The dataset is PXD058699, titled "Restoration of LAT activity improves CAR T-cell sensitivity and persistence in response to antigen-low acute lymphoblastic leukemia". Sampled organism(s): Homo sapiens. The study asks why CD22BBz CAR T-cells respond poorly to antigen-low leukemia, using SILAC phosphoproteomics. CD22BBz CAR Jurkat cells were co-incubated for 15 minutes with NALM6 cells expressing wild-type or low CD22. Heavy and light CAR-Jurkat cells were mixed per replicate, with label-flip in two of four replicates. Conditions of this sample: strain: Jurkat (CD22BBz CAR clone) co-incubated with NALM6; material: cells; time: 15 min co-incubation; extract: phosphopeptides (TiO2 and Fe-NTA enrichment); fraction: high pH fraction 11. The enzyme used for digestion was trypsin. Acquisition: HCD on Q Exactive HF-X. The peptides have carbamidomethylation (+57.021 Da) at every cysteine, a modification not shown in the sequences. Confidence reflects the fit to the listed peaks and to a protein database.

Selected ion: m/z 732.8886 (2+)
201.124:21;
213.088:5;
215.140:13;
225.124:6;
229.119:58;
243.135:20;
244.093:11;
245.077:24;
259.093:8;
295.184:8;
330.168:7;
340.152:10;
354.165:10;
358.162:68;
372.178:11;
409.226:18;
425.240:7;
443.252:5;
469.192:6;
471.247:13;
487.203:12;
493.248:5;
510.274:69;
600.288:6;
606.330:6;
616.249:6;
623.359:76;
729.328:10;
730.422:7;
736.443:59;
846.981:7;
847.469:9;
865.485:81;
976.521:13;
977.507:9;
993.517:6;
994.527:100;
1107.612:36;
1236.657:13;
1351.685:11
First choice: LDELEELLTNNR(+6) - 99%
Precursor error: +4.3 ppm
Protein match: NADH dehydrogenase [ubiquinone] iron-sulfur protein 2, mitochondrial (NDUFS2, O75306)
Protein's organism: Homo sapiens
Residues the ladder does not order: N11-R12
Assignments: 201.12 [a2]; 215.14 [LT internal]; 225.12 [EL-H2O internal]; 229.12 [b2]; 243.14 [EL internal]; 245.08 [DE internal]; 259.09 [EE internal]; 295.18 [y2]; 330.17 [a3]; 340.15 [b3-H2O]; 354.17 [ELE-H2O internal]; 358.16 [b3]; 372.18 [ELE internal]; 409.23 [y3]; 443.25 [a4]; 471.25 [b4]; 487.20 [DELE internal]; 493.25 [y4-NH3]; 510.27 [y4]; 600.29 [b5]; 606.33 [y5-NH3]; 623.36 [y5]; 729.33 [b6]; 736.44 [y6]; 847.47 [y7-H2O]; 865.49 [y7]; 976.52 [y8-H2O]; 977.51 [y8-NH3]; 994.53 [y8]; 1107.61 [y9]; 1236.66 [y10]; 1351.69 [y11]